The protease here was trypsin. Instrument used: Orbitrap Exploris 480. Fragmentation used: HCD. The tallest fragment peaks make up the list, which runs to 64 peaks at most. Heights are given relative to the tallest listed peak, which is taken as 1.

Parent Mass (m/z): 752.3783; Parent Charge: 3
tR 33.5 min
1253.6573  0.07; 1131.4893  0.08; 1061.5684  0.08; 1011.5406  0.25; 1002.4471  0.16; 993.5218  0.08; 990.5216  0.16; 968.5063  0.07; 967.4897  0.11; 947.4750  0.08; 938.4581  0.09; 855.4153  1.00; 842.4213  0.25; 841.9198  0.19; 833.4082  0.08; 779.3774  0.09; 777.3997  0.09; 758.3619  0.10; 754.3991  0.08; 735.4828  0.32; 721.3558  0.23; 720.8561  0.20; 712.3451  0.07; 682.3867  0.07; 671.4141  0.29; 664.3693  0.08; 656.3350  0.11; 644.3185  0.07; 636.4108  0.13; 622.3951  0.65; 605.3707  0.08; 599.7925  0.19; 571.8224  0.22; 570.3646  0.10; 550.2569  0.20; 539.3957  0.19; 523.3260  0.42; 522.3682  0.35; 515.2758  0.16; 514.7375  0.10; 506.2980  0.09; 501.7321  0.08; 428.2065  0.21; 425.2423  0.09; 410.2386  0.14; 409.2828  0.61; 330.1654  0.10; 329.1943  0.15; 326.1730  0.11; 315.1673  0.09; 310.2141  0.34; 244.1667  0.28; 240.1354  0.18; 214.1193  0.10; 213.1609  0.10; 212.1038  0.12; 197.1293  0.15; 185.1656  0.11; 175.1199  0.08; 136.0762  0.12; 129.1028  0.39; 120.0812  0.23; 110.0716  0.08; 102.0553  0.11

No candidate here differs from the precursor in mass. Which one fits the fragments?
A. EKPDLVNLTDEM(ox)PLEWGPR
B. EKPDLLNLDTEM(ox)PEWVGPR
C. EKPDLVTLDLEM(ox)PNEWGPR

C fits best. Matched fragment ions of the b and y series: 5 for A, 2 for B and 13 for C.

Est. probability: 99%
What each peak is: 102.0553 [a1+], 175.1199 [y1+], 240.1354 [b2-H2O+], 326.1730 [int(PDL)], 329.1943 [y3+], 330.1654 [int(TLD)], 425.2423 [int(PDLV)], 428.2065 [y7++], 501.7321 [y8++], 515.2758 [y4+], 644.3185 [y5+], 664.3693 [b6-H2O+], 682.3867 [b6+], 758.3619 [y6+], 855.4153 [y7+], 938.4581 [y8-CH4SO+], 993.5218 [b9-H2O+], 1002.4471 [y8+], 1011.5406 [b9+], 1131.4893 [y9+], 1253.6573 [b11+]